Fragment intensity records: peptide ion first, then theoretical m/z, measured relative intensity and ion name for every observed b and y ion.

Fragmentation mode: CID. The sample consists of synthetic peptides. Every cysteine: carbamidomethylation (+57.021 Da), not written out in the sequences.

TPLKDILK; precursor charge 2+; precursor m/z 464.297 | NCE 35
peak 147.113 / 0.13 = y1,
peak 199.108 / 0.09 = b2,
peak 260.197 / 0.05 = y2,
peak 312.192 / 0.09 = b3,
peak 365.247 / 0.25 = y6(2+),
peak 373.281 / 0.40 = y3,
peak 413.773 / 1.00 = y7(2+),
peak 440.287 / 0.07 = b4,
peak 488.308 / 0.15 = y4,
peak 555.314 / 0.33 = b5,
peak 616.403 / 0.29 = y5,
peak 668.398 / 0.09 = b6,
peak 729.487 / 0.36 = y6,
peak 781.482 / 0.51 = b7,
peak 826.540 / 0.05 = y7

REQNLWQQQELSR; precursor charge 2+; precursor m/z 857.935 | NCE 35
peak 286.151 / 0.12 = b2,
peak 375.235 / 0.41 = y3,
peak 414.210 / 0.12 = b3,
peak 444.730 / 0.06 = y7(2+),
peak 478.241 / 0.03 = b7(2+),
peak 504.278 / 0.09 = y4,
peak 528.253 / 0.25 = b4,
peak 537.770 / 0.09 = y8(2+),
peak 542.270 / 0.09 = b8(2+),
peak 594.312 / 0.03 = y9(2+),
peak 606.299 / 0.06 = b9(2+),
peak 632.336 / 0.22 = y5,
peak 641.337 / 0.50 = b5,
peak 651.333 / 0.06 = y10(2+),
peak 670.821 / 0.16 = b10(2+),
peak 715.363 / 0.09 = y11(2+),
peak 727.363 / 0.12 = b11(2+),
peak 760.395 / 0.38 = y6,
peak 770.879 / 0.12 = b12(2+),
peak 779.884 / 0.06 = y12(2+),
peak 827.416 / 1.00 = b6,
peak 888.453 / 0.25 = y7,
peak 955.474 / 0.66 = b7,
peak 1074.533 / 0.50 = y8,
peak 1083.533 / 0.53 = b8,
peak 1187.617 / 0.28 = y9,
peak 1211.592 / 0.41 = b9,
peak 1301.660 / 0.19 = y10,
peak 1340.634 / 0.88 = b10,
peak 1429.718 / 0.28 = y11,
peak 1453.718 / 0.16 = b11,
peak 1540.750 / 0.31 = b12,
peak 1558.761 / 0.38 = y12

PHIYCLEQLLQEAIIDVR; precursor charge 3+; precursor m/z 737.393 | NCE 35
peak 235.119 / 0.03 = b2,
peak 256.137 / 0.02 = b4(2+),
peak 274.187 / 0.37 = y2,
peak 308.195 / 0.04 = y5(2+),
peak 336.152 / 0.03 = b5(2+),
peak 343.713 / 0.02 = y6(2+),
peak 348.203 / 0.03 = b3,
peak 389.214 / 0.29 = y3,
peak 408.235 / 0.03 = y7(2+),
peak 457.215 / 0.01 = b7(2+),
peak 472.264 / 0.05 = y8(2+),
peak 502.298 / 0.61 = y4,
peak 511.266 / 0.07 = b4,
peak 521.245 / 0.22 = b8(2+),
peak 528.806 / 0.05 = y9(2+),
peak 577.787 / 0.34 = b9(2+),
peak 585.348 / 0.06 = y10(2+),
peak 615.382 / 0.59 = y5,
peak 634.329 / 0.49 = b10(2+),
peak 649.377 / 0.11 = y11(2+),
peak 671.297 / 0.10 = b5,
peak 686.420 / 0.52 = y6,
peak 698.358 / 0.48 = b11(2+),
peak 713.899 / 0.05 = y12(2+),
peak 762.879 / 0.68 = b12(2+),
peak 784.381 / 0.15 = b6,
peak 798.398 / 1.00 = b13(2+),
peak 815.462 / 0.46 = y7,
peak 850.456 / 0.04 = y14(2+),
peak 854.940 / 0.86 = b14(2+),
peak 911.482 / 0.76 = b15(2+),
peak 913.424 / 0.11 = b7,
peak 931.988 / 0.02 = y15(2+),
peak 943.521 / 0.53 = y8,
peak 968.995 / 0.58 = b16(2+),
peak 988.530 / 0.02 = y16(2+),
peak 1018.530 / 0.21 = b17(2+),
peak 1041.482 / 0.13 = b8,
peak 1056.605 / 0.16 = y9,
peak 1154.566 / 0.11 = b9,
peak 1169.689 / 0.04 = y10,
peak 1267.650 / 0.12 = b10

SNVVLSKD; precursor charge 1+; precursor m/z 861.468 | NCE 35
peak 262.140 / 0.01 = y2,
peak 301.151 / 0.16 = b3,
peak 349.172 / 0.13 = y3,
peak 400.219 / 0.24 = b4,
peak 462.256 / 0.14 = y4,
peak 513.303 / 0.28 = b5,
peak 561.324 / 0.17 = y5,
peak 600.335 / 0.35 = b6,
peak 660.393 / 0.04 = y6,
peak 728.430 / 1.00 = b7,
peak 774.436 / 0.07 = y7

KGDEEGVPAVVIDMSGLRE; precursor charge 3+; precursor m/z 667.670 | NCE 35
peak 304.162 / 0.04 = y2,
peak 417.246 / 0.03 = y3,
peak 460.729 / 0.02 = y8(2+),
peak 474.267 / 0.12 = y4,
peak 491.746 / 0.04 = b10(2+),
peak 510.263 / 0.02 = y9(2+),
peak 541.280 / 0.11 = b11(2+),
peak 561.299 / 0.07 = y5,
peak 595.316 / 0.02 = y11(2+),
peak 597.822 / 0.12 = b12(2+),
peak 643.842 / 0.02 = y12(2+),
peak 655.335 / 0.10 = b13(2+),
peak 692.340 / 0.04 = y6,
peak 693.376 / 0.01 = y13(2+),
peak 715.326 / 0.07 = b7,
peak 720.856 / 0.09 = b14(2+),
peak 721.887 / 0.01 = y14(2+),
peak 764.372 / 0.21 = b15(2+),
peak 792.882 / 0.03 = b16(2+),
peak 807.367 / 0.08 = y7,
peak 849.424 / 0.13 = b17(2+),
peak 850.930 / 0.03 = y16(2+),
peak 883.416 / 0.03 = b9,
peak 920.451 / 0.03 = y8,
peak 927.475 / 1.00 = b18(2+),
peak 936.954 / 0.02 = y18(2+),
peak 982.484 / 0.06 = b10,
peak 1081.552 / 0.05 = b11

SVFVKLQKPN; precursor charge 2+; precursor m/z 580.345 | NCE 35
peak 187.108 / 0.05 = b2,
peak 230.114 / 0.24 = y2,
peak 300.179 / 0.02 = y5(2+),
peak 334.176 / 0.38 = b3,
peak 337.715 / 0.01 = b6(2+),
peak 358.208 / 0.17 = y3,
peak 364.227 / 0.10 = y6(2+),
peak 401.745 / 0.04 = b7(2+),
peak 413.761 / 0.22 = y7(2+),
peak 433.245 / 0.16 = b4,
peak 465.792 / 0.06 = b8(2+),
peak 486.267 / 0.15 = y4,
peak 487.295 / 1.00 = y8(2+),
peak 514.319 / 0.12 = b9(2+),
peak 536.829 / 0.17 = y9(2+),
peak 561.340 / 0.07 = b5,
peak 599.351 / 0.26 = y5,
peak 674.424 / 0.21 = b6,
peak 727.446 / 0.46 = y6,
peak 802.482 / 0.26 = b7,
peak 826.515 / 0.20 = y7,
peak 930.577 / 0.29 = b8,
peak 973.583 / 0.21 = y8